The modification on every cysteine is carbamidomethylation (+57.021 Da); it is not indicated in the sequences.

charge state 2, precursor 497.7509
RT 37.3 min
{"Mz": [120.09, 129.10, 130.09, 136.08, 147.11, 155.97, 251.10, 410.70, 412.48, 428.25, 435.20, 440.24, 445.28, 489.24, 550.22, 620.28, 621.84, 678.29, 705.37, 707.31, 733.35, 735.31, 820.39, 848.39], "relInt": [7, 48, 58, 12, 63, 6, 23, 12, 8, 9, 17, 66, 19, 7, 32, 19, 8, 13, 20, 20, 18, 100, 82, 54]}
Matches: {"DYRDQGIK": "99%"}
Formula: C42H67N13O15 | Mass error: -0.7 ppm | Bonds covered: 6 of 7 | Residues the ladder does not order: Y2-R3
Assigned peaks: y1 at 147.11 | y4 at 445.28 | y7^2 at 440.24 | b3 at 435.20 | b4 at 550.22 | b5 at 678.29 | b6 at 735.31 | b7 at 848.39 | y1-H2O at 129.10 | y1-NH3 at 130.09 | y4-NH3 at 428.25 | a2 at 251.10 | a6 at 707.31 | a7 at 820.39 | prec-NH3^2 at 489.24 | imm Y at 136.08

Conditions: Taxonomy: Saccharomyces cerevisiae. Enzymatic digestion was performed using trypsin. Mass spectrometer: Orbitrap Exploris 480.